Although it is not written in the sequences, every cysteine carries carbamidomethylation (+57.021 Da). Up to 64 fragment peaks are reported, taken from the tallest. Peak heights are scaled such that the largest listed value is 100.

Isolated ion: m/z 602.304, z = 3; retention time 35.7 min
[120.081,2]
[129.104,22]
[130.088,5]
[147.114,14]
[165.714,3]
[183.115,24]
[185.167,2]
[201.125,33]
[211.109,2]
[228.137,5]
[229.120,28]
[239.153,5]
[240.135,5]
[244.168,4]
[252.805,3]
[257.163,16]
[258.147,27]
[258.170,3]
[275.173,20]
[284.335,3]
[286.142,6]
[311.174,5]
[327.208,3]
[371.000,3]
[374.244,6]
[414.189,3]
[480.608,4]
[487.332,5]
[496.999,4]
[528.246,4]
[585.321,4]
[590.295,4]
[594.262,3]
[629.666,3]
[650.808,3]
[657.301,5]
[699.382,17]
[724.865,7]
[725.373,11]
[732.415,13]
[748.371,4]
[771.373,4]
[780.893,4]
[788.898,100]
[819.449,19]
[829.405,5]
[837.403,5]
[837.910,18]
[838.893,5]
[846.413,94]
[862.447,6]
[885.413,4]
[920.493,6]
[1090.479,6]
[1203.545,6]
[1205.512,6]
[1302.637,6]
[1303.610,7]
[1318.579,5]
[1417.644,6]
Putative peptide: LDGAARGEDTSMNLVQK
Est. probability: 99%
Molecular formula: C73H125N23O28S | Intensity explained: 71% | Backbone bonds with an ion: 11 of 16 | From protein: Stromelysin-1 (MMP3, P08254) | Observed mass: 1803.890 Da
What each peak is:
mz,ion
129.104,y1-H2O+
130.088,y1-NH3+
147.114,y1+
201.125,a2+
211.109,b2-H2O+
228.137,internal NL
229.120,b2+
244.168,y4++
257.163,y2-H2O+
258.147,a3+
275.173,y2+
286.142,b3+
327.208,internal NLV
374.244,y3+
487.332,y4+
528.246,b11-H2O++
594.262,b12-NH3++
724.865,y13++
725.373,y13++ 13C
732.415,y6+
788.898,y15++
819.449,y7+
837.403,y16-H2O++
846.413,y16++
885.413,b9+
920.493,y8+
1318.579,b13+

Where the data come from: The origin of the sample is Homo sapiens. Fragmentation technique: HCD.